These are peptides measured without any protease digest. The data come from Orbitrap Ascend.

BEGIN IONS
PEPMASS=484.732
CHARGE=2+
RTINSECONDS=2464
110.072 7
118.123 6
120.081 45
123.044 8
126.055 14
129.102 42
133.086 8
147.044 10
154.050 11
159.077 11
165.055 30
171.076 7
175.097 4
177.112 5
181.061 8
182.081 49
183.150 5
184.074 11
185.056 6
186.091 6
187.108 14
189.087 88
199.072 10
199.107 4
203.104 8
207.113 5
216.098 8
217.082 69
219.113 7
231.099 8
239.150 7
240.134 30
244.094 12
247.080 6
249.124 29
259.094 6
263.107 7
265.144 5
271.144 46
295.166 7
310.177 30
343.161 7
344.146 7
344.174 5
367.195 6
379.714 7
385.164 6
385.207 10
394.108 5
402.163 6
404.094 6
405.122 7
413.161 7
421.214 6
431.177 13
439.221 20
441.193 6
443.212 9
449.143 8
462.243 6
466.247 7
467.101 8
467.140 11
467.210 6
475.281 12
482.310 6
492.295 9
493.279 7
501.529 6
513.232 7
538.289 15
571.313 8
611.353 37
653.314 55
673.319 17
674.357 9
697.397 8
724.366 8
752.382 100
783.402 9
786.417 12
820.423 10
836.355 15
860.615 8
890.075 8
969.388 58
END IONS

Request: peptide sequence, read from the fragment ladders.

The neutral mass of the precursor (m/z 484.732, 2+) is 967.449 Da.

Take water plus a proton (19.018) as the start and read the y series from the C-terminus:
y1 182.081: +163.063 = Y
y2 310.177: +128.096 = K
y3 439.221: +129.044 = E
y4 538.289: +99.068 = V
y5 653.314: +115.025 = D
y6 752.382: +99.068 = V
The gap from the last y ion to the whole peptide (MH+) is 216.07, which corresponds to tentatively C + L/I, or D + T, or E + S, order unknown

The b series is read from the N-terminus and starts from a proton (1.007):
b2 217.082: +216.075 = tentatively C + L/I, or D + T, or E + S, order unknown
b4 431.177: +214.095 = tentatively D + V, order unknown

Sequence with mass gaps: <gap 216.075>VDVEKY.

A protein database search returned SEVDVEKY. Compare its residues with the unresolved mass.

SE weighs 216.075, for the gap of 216.075.
The peptide's calculated mass is 967.450 Da.

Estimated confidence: 99%
Peak annotations: 752.382 (y6), 189.087 (a2), 217.082 (b2), 653.314 (y5), 182.081 (y1), 310.177 (y2), 439.221 (y3), 538.289 (y4), 431.177 (b4), 199.072 (b2-18), 443.212 (internal EVDV), 344.146 (internal EVD)